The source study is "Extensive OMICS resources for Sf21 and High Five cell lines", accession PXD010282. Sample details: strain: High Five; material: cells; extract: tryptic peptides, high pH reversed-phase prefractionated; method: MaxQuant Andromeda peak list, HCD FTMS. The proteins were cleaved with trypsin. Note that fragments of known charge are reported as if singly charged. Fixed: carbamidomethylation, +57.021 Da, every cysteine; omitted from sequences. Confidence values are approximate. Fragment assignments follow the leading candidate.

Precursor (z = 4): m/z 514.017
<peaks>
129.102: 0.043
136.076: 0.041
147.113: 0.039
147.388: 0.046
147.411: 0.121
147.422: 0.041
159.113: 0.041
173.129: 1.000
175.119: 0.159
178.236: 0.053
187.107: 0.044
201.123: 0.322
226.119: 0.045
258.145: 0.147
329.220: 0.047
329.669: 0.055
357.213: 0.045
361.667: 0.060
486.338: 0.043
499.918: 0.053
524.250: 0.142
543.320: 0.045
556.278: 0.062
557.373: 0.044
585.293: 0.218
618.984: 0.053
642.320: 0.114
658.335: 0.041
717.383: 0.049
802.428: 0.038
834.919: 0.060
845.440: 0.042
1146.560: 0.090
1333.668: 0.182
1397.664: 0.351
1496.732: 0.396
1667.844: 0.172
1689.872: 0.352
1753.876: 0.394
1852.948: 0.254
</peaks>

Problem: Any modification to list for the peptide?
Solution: Yes, modified as follows: oxidation on M15.

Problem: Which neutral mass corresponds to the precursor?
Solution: 2052.039 Da, which is the difference m/z − 1.00728 multiplied by 4.

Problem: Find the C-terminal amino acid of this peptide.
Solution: Arginine, symbol R.

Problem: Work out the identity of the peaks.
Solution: 175.119 [y1] | 361.667 [y5++] | 524.250 [y8++] | 1146.560 [y9] | 642.320 [y10++] | 1397.664 [y11] | 1496.732 [y12] | 556.278 [y14+++] | 1753.876 [y15] | 585.293 [y15+++] | 1852.948 [y16] | 201.123 [b2] | 329.669 [y5-CH4SO++] | 1333.668 [y11-CH4SO] | 1689.872 [y15-CH4SO] | 543.320 [b11-H2O++] | 173.129 [a2] | 159.113 [internal VS-CO] | 187.107 [internal VS] | 258.145 [internal SGL] | 357.213 [internal VSGL]

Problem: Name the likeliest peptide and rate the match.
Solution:
1) TVVSGLVNHVPIDEM(+15.99)RDR: 0.99

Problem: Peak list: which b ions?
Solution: b2.